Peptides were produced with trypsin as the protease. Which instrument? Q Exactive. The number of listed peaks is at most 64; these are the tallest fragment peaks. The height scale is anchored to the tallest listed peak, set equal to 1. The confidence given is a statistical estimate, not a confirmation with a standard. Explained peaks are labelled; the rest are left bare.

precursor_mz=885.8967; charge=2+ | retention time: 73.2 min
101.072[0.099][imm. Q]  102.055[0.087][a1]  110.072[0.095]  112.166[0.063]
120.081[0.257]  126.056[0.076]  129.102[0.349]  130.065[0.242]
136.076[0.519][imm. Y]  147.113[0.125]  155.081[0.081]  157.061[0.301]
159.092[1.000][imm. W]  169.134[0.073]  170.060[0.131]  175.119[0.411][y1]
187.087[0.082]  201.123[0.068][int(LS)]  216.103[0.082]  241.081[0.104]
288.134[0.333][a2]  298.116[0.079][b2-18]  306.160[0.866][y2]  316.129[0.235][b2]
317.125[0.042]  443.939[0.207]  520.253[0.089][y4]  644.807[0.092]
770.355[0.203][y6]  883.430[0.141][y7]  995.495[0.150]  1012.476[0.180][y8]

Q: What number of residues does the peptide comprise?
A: A total of 13 residues.

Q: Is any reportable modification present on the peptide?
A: No modifications to list.

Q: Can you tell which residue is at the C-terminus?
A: R = arginine.

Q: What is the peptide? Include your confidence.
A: EWWEQELSYVDMR (secure)

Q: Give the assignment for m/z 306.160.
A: The annotation at m/z 306.160 is y2, which stands for the last 2 residues (MR), charge 1+.

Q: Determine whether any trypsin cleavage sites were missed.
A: None were missed.